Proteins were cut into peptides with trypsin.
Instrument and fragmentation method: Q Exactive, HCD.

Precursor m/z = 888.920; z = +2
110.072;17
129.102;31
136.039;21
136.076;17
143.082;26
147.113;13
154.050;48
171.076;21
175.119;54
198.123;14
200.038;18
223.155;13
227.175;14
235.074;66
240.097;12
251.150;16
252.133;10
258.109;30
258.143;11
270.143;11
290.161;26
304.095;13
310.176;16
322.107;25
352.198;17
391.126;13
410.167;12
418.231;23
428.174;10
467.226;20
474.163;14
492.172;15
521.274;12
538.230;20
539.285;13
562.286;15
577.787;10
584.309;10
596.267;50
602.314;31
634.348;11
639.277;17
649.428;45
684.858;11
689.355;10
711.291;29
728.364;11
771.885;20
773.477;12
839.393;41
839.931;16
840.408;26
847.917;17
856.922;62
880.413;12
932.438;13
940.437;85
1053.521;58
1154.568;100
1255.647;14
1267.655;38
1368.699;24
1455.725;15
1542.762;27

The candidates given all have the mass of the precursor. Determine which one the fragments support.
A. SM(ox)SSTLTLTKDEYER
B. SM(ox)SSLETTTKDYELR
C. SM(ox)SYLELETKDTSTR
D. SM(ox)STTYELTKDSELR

Answer: A
Matched b and y fragment ions: 18 for A, 9 for B, 7 for C and 7 for D.

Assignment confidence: near certain
Peak identities: 136.076 imm(Y) | 171.076 b2-CH4SO | 175.119 y1 | 235.074 b2 | 258.109 b3-CH4SO | 304.095 b3-H2O | 322.107 b3 | 391.126 b4-H2O | 467.226 y3 | 492.172 b5-H2O | 577.787 y9++ | 596.267 y4 | 684.858 y11++ | 711.291 y5 | 728.364 y12++ | 771.885 y13++ | 839.393 y6 | 856.922 p-CH4SO++ | 880.413 p-NH3++ | 940.437 y7 | 1053.521 y8 | 1154.568 y9 | 1267.655 y10 | 1368.699 y11 | 1455.725 y12 | 1542.762 y13